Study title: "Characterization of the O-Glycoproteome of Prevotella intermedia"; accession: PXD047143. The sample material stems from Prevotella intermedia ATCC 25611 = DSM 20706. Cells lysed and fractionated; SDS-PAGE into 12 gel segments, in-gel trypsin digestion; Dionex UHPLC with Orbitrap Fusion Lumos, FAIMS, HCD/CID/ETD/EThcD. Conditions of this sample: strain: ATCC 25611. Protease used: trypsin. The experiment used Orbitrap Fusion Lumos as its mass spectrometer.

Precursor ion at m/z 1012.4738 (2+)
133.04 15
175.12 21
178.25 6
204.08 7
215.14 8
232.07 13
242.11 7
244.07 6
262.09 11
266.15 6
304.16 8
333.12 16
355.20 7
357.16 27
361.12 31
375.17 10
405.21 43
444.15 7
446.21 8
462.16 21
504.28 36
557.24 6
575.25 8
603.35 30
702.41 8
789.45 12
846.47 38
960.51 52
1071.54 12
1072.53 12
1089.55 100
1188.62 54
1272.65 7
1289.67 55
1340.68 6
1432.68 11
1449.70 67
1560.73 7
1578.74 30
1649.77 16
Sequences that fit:
  ITC(+57.02)AEC(+57.02)TVENGSVVVTER, probability 0.99
Formula: C81H138N24O32S2 | Theoretical neutral mass: 2022.9350 Da | Error: -1.0 ppm | Intensity explained: 95% | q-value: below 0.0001
Annotated peaks:
133.04 → imm C(cam)
175.12 → y1
204.08 → int C(+57.02)A-CO
215.14 → b2
232.07 → int C(+57.02)A
244.07 → int TC(+57.02)-H2O
262.09 → int TC(+57.02)
304.16 → y2
333.12 → int TC(+57.02)A
357.16 → b3-H2O
361.12 → int C(+57.02)AE
375.17 → b3
405.21 → y3
446.21 → b4
462.16 → int TC(+57.02)AE
504.28 → y4
557.24 → b5-H2O
575.25 → b5
603.35 → y5
702.41 → y6
789.45 → y7
846.47 → y8
960.51 → y9
1071.54 → y10-H2O
1072.53 → y10-NH3
1089.55 → y10
1188.62 → y11
1272.65 → y12-NH3
1289.67 → y12
1432.68 → y13-NH3
1449.70 → y13
1560.73 → y14-H2O
1578.74 → y14
1649.77 → y15